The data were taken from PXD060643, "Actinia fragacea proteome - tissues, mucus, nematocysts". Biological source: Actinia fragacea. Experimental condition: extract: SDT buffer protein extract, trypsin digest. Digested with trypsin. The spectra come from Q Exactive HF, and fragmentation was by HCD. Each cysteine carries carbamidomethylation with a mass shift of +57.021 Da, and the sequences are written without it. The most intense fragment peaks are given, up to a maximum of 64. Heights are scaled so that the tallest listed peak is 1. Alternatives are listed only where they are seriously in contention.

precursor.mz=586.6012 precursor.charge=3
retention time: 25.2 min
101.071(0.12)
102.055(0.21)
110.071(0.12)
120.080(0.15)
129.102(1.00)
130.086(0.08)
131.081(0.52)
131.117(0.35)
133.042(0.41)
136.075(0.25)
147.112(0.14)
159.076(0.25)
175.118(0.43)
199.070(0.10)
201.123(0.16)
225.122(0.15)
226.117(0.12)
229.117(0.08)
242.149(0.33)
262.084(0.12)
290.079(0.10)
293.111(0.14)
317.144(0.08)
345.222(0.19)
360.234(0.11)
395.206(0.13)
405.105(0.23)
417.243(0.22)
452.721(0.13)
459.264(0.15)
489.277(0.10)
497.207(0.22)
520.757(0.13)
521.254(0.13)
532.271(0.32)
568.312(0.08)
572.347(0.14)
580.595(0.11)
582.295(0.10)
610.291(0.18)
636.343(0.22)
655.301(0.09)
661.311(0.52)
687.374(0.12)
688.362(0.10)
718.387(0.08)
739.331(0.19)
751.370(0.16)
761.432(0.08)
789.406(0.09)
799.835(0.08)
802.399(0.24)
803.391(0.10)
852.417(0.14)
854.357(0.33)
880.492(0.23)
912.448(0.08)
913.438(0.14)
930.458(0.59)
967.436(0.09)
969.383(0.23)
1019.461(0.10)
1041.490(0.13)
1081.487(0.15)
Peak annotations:
175.118 → y1+
417.243 → y3+
532.271 → y4+
661.311 → y5+
789.406 → y6+
395.206 → y6++
452.721 → y7++
1019.461 → y8+
497.207 → b4+
610.291 → b5+
739.331 → b6+
854.357 → b7+
969.383 → b8+
582.295 → a5+
580.595 → prec-H2O+++
101.071 → imm. Q
102.055 → imm. E
First choice: [Gln->pyro-Glu]-QRDNLEDDKEDLER
Conf.: confident
Alternative assignments: none close
Molecular formula: C70H112N22O31 | Mass error: -2.6 ppm | Share of listed intensity explained: 29% | Backbone bonds with an ion: 9 of 13 | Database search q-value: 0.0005 | Protein: Rootletin-like isoform X1 (LOC116290534, A0A6P8HCS5) | Protein positions: 685-698
Likely co-fragmented peptide: SACEDLNDTDFEGRK (3+), giving y1+ 147.112, b2+ 159.076, y3+ 360.234, y4+ 489.277, y5+ 636.343, y6+ 751.370, y7+ 852.417, y8+ 967.436, y9+ 1081.487